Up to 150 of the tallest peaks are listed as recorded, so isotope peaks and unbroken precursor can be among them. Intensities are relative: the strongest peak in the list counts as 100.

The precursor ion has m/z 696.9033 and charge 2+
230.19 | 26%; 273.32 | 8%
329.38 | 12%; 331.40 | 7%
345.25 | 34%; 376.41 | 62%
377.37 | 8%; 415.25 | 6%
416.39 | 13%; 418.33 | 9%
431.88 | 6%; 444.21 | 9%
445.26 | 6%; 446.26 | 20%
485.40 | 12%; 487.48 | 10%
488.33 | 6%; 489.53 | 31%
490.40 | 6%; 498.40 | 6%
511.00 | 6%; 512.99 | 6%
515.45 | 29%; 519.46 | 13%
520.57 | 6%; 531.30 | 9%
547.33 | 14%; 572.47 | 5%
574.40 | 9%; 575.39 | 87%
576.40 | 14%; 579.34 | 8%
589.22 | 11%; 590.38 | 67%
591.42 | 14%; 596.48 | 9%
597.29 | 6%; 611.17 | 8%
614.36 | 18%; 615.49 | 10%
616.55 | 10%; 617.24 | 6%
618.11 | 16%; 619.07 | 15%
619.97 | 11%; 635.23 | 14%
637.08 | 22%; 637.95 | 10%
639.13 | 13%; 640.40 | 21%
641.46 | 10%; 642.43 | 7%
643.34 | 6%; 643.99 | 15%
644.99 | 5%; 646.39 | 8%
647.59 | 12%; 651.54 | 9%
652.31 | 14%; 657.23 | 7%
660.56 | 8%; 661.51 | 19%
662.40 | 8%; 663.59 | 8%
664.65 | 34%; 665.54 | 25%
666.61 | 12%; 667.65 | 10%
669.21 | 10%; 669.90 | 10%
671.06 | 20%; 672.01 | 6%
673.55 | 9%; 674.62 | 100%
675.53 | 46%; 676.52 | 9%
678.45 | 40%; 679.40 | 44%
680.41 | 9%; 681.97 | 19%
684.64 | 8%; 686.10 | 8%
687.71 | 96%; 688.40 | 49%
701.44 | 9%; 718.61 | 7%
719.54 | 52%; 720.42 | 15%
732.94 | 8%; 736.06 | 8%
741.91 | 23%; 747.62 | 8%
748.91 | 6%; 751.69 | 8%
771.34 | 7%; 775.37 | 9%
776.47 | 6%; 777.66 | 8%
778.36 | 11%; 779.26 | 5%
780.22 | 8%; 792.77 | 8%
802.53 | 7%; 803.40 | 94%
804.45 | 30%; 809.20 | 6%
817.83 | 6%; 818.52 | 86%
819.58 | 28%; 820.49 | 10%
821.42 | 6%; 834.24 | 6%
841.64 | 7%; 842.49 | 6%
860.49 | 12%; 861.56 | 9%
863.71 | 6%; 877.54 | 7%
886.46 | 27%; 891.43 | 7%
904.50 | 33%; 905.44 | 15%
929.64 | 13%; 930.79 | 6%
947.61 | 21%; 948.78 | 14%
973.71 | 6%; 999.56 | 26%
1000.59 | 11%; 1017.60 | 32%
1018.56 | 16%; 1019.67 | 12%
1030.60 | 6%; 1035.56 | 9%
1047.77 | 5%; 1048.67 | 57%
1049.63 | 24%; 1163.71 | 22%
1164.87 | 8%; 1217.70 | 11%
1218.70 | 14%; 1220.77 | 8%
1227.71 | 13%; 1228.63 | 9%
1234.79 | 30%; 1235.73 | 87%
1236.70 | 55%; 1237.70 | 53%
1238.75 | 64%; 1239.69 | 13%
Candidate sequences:
1. (tmt)-DTEVETLK(tmt) [0.99]
PTMs: a TMT 6/10/11-plex tag on the N-terminus and a TMT 6/10/11-plex tag on K8
Calculated mass: 1391.7914 Da
Error: +0.5 ppm
Source protein: Protein zwilch homolog (ZWILCH, Q9H900)
Location: 319-326
Matched peaks:
687.71	precursor-H2O²⁺
803.40	b5
575.39	b3
818.52	y5
590.38	y3
376.41	y1
1048.67	y7
719.54	y4
345.25	b1
904.50	b6
1017.60	b7
489.53	y2
804.45	b5 iso1
819.58	y5 iso1
886.46	b6-H2O
999.56	b7-H2O
1049.63	y7 iso1
947.61	y6
446.26	b2
1018.56	b7 iso1
720.42	y4 iso1
905.44	b6 iso1
591.42	y3 iso1
576.40	b3 iso1
547.33	a3
948.78	y6 iso1
1000.59	b7-H2O iso1
418.33	a2
377.37	y1 iso1
490.40	y2 iso1
1030.60	y7-H2O
572.47	y3-H2O

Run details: The sample material stems from Homo sapiens. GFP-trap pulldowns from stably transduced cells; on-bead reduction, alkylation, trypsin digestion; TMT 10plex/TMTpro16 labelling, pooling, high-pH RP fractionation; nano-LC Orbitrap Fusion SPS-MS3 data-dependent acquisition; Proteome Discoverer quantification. Peptides were produced with trypsin as the protease. Spectra were acquired by CID fragmentation. MS2 resolution: low (0.5 m/z tolerance).